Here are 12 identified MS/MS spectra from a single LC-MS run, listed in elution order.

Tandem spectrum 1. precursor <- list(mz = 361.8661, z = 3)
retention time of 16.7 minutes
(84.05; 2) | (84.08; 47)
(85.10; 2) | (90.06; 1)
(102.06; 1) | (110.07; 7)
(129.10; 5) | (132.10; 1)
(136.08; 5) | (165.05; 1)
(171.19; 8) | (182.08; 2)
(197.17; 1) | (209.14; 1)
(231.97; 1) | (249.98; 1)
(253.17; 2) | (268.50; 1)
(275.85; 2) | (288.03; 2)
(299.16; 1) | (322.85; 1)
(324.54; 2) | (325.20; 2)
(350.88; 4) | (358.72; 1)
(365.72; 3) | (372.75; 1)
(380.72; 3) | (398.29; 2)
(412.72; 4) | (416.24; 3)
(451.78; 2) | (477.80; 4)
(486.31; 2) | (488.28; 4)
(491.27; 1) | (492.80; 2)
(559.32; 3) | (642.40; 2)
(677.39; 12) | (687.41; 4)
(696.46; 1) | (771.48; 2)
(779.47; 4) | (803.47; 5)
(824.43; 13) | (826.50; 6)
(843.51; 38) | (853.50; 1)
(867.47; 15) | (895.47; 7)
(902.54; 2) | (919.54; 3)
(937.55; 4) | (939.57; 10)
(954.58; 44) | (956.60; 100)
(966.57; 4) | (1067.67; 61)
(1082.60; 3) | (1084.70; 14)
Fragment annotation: 90.06 = y1 +A | 677.39 = b5 | 824.43 = b6 +M[+15.9949] | 412.72 = b6^2 | 895.47 = b7 +A | 253.17 = b2-17 | 867.47 = a7 | 110.07 = Imm-H
Peptide: RLRNHM[+15.9949]AVA
Match confidence: 90%

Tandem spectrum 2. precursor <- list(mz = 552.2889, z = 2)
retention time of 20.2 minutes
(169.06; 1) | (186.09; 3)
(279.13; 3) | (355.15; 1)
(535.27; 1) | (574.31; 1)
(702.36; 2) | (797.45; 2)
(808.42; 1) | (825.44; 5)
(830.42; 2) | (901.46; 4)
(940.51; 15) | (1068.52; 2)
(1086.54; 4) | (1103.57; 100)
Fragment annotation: 279.13 = y2 +PY | 186.09 = b2 +GQ | 825.44 = b7 | 574.31 = y4-17 | 702.36 = y5-17 | 830.42 = y6-17 | 901.46 = y7-17 | 169.06 = b2-17 | 808.42 = b7-17 | 797.45 = a7 | 1103.57 = precursor
Peptide: GQAQQRRPY
Match confidence: 90%

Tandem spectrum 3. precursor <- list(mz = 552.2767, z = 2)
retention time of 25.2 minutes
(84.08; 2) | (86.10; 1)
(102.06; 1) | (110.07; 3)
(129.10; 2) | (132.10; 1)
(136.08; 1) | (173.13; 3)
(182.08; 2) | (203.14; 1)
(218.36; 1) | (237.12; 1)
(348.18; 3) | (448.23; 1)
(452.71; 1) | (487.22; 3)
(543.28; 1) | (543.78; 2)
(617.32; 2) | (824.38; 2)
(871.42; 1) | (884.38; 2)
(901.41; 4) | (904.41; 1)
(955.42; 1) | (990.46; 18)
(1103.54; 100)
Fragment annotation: 132.10 = y1 +L | 203.14 = y2 +A | 617.32 = y5 +REE | 487.22 = b4 | 901.41 = b7 +REE | 871.42 = y7-17 | 884.38 = b7-17 | 955.42 = b8-17 | 1103.54 = precursor | 86.10 = Imm-L/I | 102.06 = Imm-E
Peptide: SQRDREEAL
Match confidence: 90%

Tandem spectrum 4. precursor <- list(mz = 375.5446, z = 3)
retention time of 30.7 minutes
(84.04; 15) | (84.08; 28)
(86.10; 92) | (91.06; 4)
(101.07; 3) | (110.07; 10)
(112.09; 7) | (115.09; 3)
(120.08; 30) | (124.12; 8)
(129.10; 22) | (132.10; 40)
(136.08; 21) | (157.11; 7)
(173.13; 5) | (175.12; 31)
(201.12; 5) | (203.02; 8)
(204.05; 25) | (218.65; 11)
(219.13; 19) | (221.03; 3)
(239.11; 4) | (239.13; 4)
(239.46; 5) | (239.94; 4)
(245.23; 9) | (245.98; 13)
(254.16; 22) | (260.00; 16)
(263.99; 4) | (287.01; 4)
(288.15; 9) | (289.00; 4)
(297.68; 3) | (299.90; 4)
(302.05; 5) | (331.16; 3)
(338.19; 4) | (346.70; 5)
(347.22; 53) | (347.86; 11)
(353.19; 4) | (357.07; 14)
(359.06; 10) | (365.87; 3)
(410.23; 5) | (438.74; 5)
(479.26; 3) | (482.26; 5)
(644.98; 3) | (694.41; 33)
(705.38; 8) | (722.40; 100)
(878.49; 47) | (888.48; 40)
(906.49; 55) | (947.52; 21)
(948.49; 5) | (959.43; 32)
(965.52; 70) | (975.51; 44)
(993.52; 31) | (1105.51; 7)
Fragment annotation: 132.10 = y1 +L | 219.13 = y2 +S | 239.13 = y7^3 | 254.16 = b2 +RP | 297.68 = b5^2 +RPS | 410.23 = b7^2 +QP | 906.49 = b8 +S | 993.52 = b9 +S | 201.12 = y2-18 | 705.38 = b6-17 | 353.19 = b6-17^2 | 888.48 = b8-18 | 975.51 = b9-18 | 878.49 = a8 | 965.52 = a9 | 84.04 = Imm-Q-17 | 86.10 = Imm-L/I | 101.07 = Imm-Q | 112.09 = Imm-R-17
Peptide: RPRPSQPSSL
Match confidence: 99%

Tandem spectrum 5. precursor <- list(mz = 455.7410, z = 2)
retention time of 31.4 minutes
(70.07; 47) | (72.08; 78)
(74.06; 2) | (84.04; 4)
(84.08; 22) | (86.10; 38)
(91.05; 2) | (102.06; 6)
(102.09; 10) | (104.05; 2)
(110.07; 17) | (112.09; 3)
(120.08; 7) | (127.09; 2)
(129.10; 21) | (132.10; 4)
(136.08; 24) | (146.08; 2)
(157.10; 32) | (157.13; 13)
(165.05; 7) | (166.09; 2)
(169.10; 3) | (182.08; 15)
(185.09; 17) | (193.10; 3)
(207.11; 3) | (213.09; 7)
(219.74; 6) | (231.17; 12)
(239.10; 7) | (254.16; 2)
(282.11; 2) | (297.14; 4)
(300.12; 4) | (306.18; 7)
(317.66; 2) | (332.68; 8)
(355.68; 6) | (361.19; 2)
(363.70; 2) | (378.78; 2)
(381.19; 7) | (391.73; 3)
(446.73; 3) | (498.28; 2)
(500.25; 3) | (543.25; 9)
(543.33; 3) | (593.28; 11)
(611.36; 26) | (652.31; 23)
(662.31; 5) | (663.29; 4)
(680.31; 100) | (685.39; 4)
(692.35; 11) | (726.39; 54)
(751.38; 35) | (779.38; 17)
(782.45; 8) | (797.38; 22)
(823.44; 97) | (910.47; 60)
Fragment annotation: 132.10 = y1 +L | 231.17 = y2 +V | 611.36 = y5 +SRH | 306.18 = y5^2 | 726.39 = y6 +D | 363.70 = y6^2 | 823.44 = y7 +P | 185.09 = b2 +SP | 300.12 = b3 +D | 543.25 = b5 +SR | 680.31 = b6 +H | 779.38 = b7 +V | 282.11 = b3-18 | 663.29 = b6-17 | 157.10 = a2 | 652.31 = a6 | 751.38 = a7 | 446.73 = precursor-18^2 | 910.47 = precursor | 213.09 = PD internal | 593.28 = PDSRH internal | 692.35 = PDSRHV internal | 70.07 = Imm-P | 72.08 = Imm-V | 86.10 = Imm-L/I | 110.07 = Imm-H | 112.09 = Imm-R-17
Peptide: SPDSRHVL
Match confidence: 99%

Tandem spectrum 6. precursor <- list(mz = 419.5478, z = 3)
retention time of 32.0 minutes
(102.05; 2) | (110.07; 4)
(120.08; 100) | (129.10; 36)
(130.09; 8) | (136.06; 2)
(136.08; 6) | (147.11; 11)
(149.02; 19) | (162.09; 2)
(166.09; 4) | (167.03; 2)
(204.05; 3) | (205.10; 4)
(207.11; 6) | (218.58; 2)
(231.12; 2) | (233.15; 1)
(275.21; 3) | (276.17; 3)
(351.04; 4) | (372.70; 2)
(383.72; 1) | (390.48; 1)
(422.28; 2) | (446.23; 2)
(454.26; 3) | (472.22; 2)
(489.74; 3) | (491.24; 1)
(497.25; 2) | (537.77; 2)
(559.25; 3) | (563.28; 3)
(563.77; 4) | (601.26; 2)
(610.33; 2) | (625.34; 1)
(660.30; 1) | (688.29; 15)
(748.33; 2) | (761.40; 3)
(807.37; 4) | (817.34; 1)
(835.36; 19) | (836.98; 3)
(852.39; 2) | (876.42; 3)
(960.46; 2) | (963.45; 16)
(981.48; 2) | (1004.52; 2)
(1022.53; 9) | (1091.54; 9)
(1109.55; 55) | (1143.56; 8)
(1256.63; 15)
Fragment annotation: 147.11 = y1 +K | 275.21 = y2 +K | 422.28 = y3 +F | 454.26 = y7^2 | 1022.53 = y8 +D | 1109.55 = y9 +S | 835.36 = b7 | 129.10 = y1-18 | 130.09 = y1-17 | 1004.52 = y8-18 | 1091.54 = y9-18 | 817.34 = b7-18 | 207.11 = a2 | 807.37 = a7 | 1256.63 = precursor | 276.17 = FK internal | 472.22 = DRAE internal | 102.05 = Imm-E | 120.08 = Imm-F
Peptide: FSDRAEEFKK
Match confidence: 99%

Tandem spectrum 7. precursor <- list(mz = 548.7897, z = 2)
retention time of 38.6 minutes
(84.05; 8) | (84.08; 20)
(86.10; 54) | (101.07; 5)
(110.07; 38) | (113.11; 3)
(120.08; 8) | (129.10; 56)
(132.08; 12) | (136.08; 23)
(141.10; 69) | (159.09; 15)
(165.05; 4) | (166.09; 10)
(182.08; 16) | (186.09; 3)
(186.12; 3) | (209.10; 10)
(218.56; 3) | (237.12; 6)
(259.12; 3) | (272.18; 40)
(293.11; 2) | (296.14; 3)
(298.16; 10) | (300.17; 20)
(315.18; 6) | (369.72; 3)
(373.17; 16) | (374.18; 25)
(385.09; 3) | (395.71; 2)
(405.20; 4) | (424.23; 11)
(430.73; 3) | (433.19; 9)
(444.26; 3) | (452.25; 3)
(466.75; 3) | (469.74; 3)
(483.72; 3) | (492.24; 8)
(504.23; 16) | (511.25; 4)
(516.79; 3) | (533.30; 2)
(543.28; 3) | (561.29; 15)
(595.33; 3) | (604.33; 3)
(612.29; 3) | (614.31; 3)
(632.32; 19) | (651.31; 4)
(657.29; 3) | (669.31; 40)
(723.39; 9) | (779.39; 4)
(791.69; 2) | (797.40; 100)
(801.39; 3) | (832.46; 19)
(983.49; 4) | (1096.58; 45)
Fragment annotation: 166.09 = y1 +F | 237.12 = y2 +A | 374.18 = y3 +H | 511.25 = y4 +H | 612.29 = y5 +T | 669.31 = y6 +G | 797.40 = y7 +K | 983.49 = y8 +W | 492.24 = y8^2 | 300.17 = b2 +LW | 723.39 = b6 | 430.73 = b7^2 +H | 651.31 = y6-18 | 779.39 = y7-18 | 272.18 = a2 | 186.12 = KG internal | 209.10 = HA internal | 296.14 = GTH internal | 315.18 = WK internal | 424.23 = KGTH internal | 433.19 = GTHH internal | 84.08 = Imm-K-17 | 86.10 = Imm-L/I | 110.07 = Imm-H | 120.08 = Imm-F | 159.09 = Imm-W
Peptide: LWKGTHHAF
Match confidence: 99%

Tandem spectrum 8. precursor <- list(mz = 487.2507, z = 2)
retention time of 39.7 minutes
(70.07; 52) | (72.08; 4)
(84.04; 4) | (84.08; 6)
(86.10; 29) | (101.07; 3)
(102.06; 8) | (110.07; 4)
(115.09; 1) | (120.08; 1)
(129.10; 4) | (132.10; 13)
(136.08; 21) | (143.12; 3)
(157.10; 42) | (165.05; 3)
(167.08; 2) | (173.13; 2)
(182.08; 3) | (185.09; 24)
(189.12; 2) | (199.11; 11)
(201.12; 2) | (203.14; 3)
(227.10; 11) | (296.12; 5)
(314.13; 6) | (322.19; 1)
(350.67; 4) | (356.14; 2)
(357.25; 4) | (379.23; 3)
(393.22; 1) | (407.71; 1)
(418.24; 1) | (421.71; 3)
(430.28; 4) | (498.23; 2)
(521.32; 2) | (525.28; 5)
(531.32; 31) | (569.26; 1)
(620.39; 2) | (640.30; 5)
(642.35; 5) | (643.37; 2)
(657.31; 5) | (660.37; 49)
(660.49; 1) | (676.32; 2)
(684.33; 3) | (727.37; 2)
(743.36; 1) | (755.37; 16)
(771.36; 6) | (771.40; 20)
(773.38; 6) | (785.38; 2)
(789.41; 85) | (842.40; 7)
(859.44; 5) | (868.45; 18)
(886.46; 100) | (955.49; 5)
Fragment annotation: 132.10 = y1 +L | 203.14 = y2 +A | 430.28 = y4 +RA | 531.32 = y5 +T | 660.37 = y6 +E | 789.41 = y7 +E | 886.46 = y8 +P | 185.09 = b2 +SP | 314.13 = b3 +E | 350.67 = b6^2 +ETR | 771.36 = b7 +A | 842.40 = b8 +A | 421.71 = b8^2 | 642.35 = y6-18 | 771.40 = y7-18 | 868.45 = y8-18 | 167.08 = b2-18 | 296.12 = b3-18 | 157.10 = a2 | 199.11 = PE-28 internal | 227.10 = PE internal | 356.14 = PEE internal | 684.33 = PEETRA internal | 70.07 = Imm-P | 84.04 = Imm-E-18 | 86.10 = Imm-L/I | 102.06 = Imm-E
Peptide: SPEETRAAL
Match confidence: 99%

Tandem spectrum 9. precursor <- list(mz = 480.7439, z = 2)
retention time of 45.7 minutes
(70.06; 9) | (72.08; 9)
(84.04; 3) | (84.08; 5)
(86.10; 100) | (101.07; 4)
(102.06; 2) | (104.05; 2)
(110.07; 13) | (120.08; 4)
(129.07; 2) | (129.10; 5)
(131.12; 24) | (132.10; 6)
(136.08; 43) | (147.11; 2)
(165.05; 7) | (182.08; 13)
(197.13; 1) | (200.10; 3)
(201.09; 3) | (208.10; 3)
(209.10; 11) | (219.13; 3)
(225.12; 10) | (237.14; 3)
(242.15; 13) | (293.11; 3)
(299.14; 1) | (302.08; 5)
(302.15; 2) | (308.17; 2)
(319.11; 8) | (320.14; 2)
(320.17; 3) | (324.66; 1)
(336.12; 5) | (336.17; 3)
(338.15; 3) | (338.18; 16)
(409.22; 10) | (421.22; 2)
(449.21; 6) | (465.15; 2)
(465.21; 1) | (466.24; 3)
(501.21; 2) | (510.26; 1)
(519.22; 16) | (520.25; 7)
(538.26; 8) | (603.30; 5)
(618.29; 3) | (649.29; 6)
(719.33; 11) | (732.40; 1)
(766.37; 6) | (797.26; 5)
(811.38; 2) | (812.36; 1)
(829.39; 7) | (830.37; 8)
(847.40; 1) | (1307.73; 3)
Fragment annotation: 182.08 = y1 +Y | 519.22 = y4 +HAE | 618.29 = y5 +V | 719.33 = y6 +T | 847.40 = y7 +Q | 242.15 = b2 +LQ | 293.11 = y2-18 | 501.21 = y4-18 | 829.39 = y7-18 | 830.37 = y7-17 | 225.12 = b2-17 | 201.09 = AE internal | 209.10 = HA internal | 237.14 = VH internal | 308.17 = VHA internal | 320.14 = HAE-18 internal | 320.17 = TVH-18 internal | 338.15 = HAE internal | 338.18 = TVH internal | 409.22 = TVHA internal | 72.08 = Imm-V | 84.04 = Imm-E-18 | 86.10 = Imm-L/I | 101.07 = Imm-Q | 102.06 = Imm-E | 110.07 = Imm-H | 136.08 = Imm-Y
Peptide: LQTVHAEY
Match confidence: 99%

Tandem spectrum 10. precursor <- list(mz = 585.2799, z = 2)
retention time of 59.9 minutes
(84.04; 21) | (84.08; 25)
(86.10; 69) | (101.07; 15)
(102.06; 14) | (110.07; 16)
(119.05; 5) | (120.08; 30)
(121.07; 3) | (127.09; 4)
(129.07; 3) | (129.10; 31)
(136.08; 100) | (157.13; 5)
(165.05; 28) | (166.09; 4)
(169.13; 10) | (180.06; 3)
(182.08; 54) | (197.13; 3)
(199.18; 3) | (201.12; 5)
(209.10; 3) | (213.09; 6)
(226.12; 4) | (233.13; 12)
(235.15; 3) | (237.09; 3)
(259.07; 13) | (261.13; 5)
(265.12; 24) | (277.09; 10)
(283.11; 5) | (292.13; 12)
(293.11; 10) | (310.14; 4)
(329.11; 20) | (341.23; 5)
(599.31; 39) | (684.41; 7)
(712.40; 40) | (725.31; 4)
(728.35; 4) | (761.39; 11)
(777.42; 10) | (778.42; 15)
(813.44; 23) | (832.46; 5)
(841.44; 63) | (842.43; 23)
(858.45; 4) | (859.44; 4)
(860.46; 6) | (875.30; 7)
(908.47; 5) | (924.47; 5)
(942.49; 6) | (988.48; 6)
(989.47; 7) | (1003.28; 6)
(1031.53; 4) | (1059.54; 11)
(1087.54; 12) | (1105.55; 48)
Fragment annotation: 182.08 = y1 +Y | 329.11 = y2 +M[+15.9949] | 341.23 = b3 +ALR | 599.31 = b5 +EE | 712.40 = b6 +L | 841.44 = b7 +E | 988.48 = b8 +M[+15.9949] | 265.12 = y2-64 | 924.47 = b8-64 | 157.13 = a2 | 684.41 = a6 | 813.44 = a7 | 259.07 = EM[+15.9949]-18 internal | 277.09 = EM[+15.9949] internal | 84.04 = Imm-E-18 | 86.10 = Imm-L/I | 102.06 = Imm-E | 136.08 = Imm-Y
Peptide: ALREELEM[+15.9949]Y
Match confidence: 99%

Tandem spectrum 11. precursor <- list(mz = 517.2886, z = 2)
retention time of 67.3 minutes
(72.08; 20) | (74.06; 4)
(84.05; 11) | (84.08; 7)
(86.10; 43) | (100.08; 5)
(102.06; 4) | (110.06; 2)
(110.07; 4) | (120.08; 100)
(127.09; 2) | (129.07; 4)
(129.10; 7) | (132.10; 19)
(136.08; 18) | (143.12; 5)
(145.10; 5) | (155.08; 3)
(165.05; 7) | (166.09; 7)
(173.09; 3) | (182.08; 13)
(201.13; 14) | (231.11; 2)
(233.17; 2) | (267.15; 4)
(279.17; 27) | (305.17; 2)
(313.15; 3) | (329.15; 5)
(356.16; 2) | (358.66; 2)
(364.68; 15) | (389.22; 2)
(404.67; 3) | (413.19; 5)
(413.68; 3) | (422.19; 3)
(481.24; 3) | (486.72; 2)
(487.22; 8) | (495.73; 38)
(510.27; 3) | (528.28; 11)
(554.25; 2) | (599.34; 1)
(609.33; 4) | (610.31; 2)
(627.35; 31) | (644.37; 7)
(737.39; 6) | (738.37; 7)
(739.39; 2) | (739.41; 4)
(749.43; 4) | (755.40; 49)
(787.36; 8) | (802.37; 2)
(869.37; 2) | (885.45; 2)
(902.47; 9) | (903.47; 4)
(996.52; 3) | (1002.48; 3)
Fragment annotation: 132.10 = y1 +L | 279.17 = y2 +F | 528.28 = b5 | 627.35 = b6 +V | 755.40 = b7 +Q | 902.47 = b8 +F | 389.22 = y3-18 | 510.27 = b5-18 | 609.33 = b6-18 | 305.17 = b6-18^2 | 737.39 = b7-18 | 738.37 = b7-17 | 885.45 = b8-17 | 313.15 = PNT internal | 72.08 = Imm-V | 74.06 = Imm-T | 84.05 = Imm-Q-17 | 84.08 = Imm-K-17 | 86.10 = Imm-L/I | 120.08 = Imm-F
Peptide: KPNTSVQFL
Match confidence: 98%

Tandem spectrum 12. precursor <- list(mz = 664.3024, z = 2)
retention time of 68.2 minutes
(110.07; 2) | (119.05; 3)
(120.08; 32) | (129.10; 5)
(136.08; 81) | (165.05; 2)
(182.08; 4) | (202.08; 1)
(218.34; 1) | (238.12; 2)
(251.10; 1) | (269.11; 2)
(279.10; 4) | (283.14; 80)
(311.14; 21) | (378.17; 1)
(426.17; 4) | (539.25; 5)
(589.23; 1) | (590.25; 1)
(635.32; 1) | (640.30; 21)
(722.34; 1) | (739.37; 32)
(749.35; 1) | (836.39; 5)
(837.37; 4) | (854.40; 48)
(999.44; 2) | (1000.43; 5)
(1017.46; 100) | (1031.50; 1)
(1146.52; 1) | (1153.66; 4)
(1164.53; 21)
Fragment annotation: 182.08 = y1 +Y | 269.11 = y2 +S | 539.25 = y4 +RN | 640.30 = y5 +T | 739.37 = y6 +V | 854.40 = y7 +D | 1017.46 = y8 +Y | 1164.53 = y9 +F | 311.14 = b2 +YF | 589.23 = b4 +YD | 1146.52 = b9 | 251.10 = y2-18 | 722.34 = y6-17 | 836.39 = y7-18 | 837.37 = y7-17 | 999.44 = y8-18 | 1000.43 = y8-17 | 283.14 = a2 | 202.08 = NS internal | 279.10 = YD internal | 378.17 = YDV internal | 426.17 = FYD internal | 120.08 = Imm-F | 136.08 = Imm-Y
Peptide: YFYDVTRNSY
Match confidence: 99%

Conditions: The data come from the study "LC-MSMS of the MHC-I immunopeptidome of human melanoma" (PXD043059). The sample is from Homo sapiens. Sample details: extract: MHC class I immunoprecipitated peptides. Peptides analyzed as is, no protease digest. Acquired on orbitrap.